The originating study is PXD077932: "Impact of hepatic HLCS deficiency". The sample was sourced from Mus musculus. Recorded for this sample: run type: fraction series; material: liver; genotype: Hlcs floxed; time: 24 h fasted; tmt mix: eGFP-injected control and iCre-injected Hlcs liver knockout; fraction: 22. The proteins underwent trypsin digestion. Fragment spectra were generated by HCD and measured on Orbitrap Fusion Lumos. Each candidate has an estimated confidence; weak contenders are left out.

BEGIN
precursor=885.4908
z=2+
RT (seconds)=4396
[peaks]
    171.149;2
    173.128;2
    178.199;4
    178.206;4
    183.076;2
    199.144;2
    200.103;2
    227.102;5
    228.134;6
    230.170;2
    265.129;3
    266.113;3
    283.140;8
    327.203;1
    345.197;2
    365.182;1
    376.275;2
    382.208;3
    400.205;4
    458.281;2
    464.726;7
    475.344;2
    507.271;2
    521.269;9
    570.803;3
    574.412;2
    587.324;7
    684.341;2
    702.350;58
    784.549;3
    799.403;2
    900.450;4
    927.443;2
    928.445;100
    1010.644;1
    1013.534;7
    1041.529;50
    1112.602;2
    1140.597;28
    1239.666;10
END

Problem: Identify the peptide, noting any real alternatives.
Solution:
  [+229.1629]-DIEDPEIVVQATVL | 0.99

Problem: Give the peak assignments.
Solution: internal VV-CO at 171.15, internal VV at 199.14, internal QA at 200.10, internal PE at 227.10, internal VQ at 228.13, tag ion at 230.17, internal VVQ at 327.20, b1 at 345.20, b2 at 458.28, b3 at 587.32, b4-H2O at 684.34, b4 at 702.35, b5 at 799.40, a6 at 900.45, b6 at 928.45, a7 at 1013.53, b7 at 1041.53, a8 at 1112.60, b8 at 1140.60, b9 at 1239.67

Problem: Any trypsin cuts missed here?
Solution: None.